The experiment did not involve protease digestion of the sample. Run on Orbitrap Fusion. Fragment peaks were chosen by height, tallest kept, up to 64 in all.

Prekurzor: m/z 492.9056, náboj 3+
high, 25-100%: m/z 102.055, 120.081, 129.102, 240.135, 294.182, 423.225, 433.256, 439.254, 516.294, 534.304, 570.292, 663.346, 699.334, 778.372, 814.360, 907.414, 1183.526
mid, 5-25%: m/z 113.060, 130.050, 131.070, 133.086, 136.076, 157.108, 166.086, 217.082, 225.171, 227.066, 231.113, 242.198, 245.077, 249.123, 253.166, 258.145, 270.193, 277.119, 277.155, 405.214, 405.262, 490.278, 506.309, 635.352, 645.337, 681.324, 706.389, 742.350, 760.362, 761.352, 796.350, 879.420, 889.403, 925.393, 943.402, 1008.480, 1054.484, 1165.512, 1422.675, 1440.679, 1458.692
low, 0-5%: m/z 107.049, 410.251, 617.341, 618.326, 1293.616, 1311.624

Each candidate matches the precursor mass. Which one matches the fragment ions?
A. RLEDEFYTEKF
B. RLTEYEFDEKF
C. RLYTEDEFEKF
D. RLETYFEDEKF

C

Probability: 0.99
Assigned peaks:
  570.292 y4
  778.372 b6
  663.346 b5
  814.360 y6
  907.414 b7
  516.294 b4-H2O
  534.304 b4
  433.256 b3
  120.081 immonium F
  102.055 immonium E
  294.182 y2
  699.334 y5
  423.225 y3
  1183.526 b9
  240.135 EK-H2O internal
  645.337 b5-H2O
  270.193 b2
  245.077 ED internal
  405.262 a3
  635.352 a5
  796.350 y6-H2O
  405.214 y3-H2O
  166.086 y1
  136.076 immonium Y
  889.403 b7-H2O
  506.309 a4
  760.362 b6-H2O
  681.324 y5-H2O
  242.198 a2
  217.082 ED-CO internal
  277.119 EF internal
  1054.484 b8
  1165.512 b9-H2O
  277.155 y2-NH3
  943.402 y7
  761.352 b6-NH3
  925.393 y7-H2O
  227.066 ED-H2O internal
  879.420 a7
  253.166 b2-NH3
  249.123 EF-CO internal
  258.145 EK internal
  1293.616 b10-H2O
  1311.624 b10